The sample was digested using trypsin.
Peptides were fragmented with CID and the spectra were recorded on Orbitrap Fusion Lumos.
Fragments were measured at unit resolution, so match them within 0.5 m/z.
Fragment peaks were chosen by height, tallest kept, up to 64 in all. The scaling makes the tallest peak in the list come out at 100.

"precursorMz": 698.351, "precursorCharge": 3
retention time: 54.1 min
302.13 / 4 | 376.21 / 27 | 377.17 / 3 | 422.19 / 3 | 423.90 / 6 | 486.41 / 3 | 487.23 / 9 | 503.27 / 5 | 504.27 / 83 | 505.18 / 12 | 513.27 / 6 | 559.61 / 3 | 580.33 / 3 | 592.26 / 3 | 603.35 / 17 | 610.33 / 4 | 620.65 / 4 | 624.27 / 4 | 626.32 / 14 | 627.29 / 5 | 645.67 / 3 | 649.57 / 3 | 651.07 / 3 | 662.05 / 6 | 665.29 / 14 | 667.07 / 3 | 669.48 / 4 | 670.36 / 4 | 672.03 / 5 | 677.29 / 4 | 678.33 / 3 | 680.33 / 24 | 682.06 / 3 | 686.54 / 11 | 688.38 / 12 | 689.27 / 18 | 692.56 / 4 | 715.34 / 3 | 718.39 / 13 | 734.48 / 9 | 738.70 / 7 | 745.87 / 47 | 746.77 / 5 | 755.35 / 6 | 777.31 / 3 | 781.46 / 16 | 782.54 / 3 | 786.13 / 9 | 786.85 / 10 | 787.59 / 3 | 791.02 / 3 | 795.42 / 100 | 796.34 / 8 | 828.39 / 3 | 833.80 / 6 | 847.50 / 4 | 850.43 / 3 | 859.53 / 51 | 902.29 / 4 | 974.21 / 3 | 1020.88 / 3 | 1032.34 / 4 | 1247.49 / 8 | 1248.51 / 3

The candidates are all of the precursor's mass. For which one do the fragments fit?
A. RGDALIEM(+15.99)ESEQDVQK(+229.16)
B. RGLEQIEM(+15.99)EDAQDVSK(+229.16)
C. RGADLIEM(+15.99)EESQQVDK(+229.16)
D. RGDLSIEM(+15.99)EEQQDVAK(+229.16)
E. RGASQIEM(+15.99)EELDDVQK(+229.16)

A fits best. A count of matched b and y ions gives 21 for A, 5 for B, 16 for C, 4 for D and 10 for E.

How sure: almost certain, 99%
Interpreted peaks: 302.13 (y3 2+), 376.21 (y1), 377.17 (y1 isotope), 487.23 (y2-NH3), 504.27 (y2), 505.18 (y2 isotope), 513.27 (b5), 603.35 (y3), 624.27 (b11 2+), 626.32 (b6), 627.29 (b6 isotope), 688.38 (b12 2+), 718.39 (y4), 734.48 (y10 2+), 745.87 (b13 2+), 755.35 (b7), 786.85 (b14-NH3 2+ or b14-H2O 2+), 791.02 (y11 2+), 795.42 (b14 2+), 828.39 (y5-H2O), 847.50 (y12 2+), 859.53 (b15 2+), 902.29 (b8), 1247.49 (b11), 1248.51 (b11 isotope)